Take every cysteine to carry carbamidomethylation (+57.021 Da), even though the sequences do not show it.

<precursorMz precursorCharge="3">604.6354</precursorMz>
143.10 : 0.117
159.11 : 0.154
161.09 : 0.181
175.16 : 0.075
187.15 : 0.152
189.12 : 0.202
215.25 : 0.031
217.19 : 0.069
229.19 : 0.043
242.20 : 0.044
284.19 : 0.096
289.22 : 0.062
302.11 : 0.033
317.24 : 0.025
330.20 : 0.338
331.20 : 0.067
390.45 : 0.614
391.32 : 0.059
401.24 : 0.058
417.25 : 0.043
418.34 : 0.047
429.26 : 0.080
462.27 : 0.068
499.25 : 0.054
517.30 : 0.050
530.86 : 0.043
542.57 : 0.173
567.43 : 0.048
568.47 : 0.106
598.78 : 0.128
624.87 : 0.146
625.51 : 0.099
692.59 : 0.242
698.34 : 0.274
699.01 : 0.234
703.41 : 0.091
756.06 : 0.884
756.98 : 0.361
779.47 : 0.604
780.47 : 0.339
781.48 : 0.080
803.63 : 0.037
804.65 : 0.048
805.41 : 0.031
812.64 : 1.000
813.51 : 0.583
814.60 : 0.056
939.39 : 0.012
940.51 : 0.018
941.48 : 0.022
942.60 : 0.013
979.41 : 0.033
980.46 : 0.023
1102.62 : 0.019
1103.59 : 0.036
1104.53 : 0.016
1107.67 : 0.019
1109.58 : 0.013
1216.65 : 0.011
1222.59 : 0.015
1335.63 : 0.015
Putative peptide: STLDFIRFEGEVENR
Assignment confidence: secure
Other candidates: -
Molecular formula: C79H122N22O27
Calculated mass: 1810.8850 Da
Error: -0.3 ppm
Explained intensity: 41%
Backbone bonds with an ion: 10 of 14
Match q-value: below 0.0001
From protein: A-kinase anchoring protein 17A (Akap17a, A0AAA9WW07)
Protein positions: 74-88
Stretches of unproven order: S1-T2, D4-F5, F8-E9, G10-E11
Ion assignments: {"a_2": 161.09, "y_1": 175.16, "b_2": 189.12, "b_3-H2O": 284.19, "y_2": 289.22, "b_3": 302.11, "y_3-NH3": 401.24, "y_3": 418.34, "y_4-H2O": 499.25, "y_4": 517.30, "y_9(2+)": 568.47, "parent-H2O(3+)": 598.78, "y_10(2+)": 624.87, "y_11(2+) or b_12(2+)": 698.34, "y_6": 703.41, "y_12(2+)": 756.06, "y_13-H2O(2+)": 803.63, "y_13(2+)": 812.64, "y_8": 979.41, "b_9": 1109.58}

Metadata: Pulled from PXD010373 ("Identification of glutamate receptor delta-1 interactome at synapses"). Species: Mus musculus. Conditions of this sample: strain: Swiss; material: brain synaptic membrane fraction; time: postnatal day 15; extract: immunoprecipitation, on-bead tryptic digest. For digestion, trypsin was used. The fragmentation method was HCD, and the measurements were made on Orbitrap Fusion Lumos. MS2 resolution: low (0.5 m/z tolerance).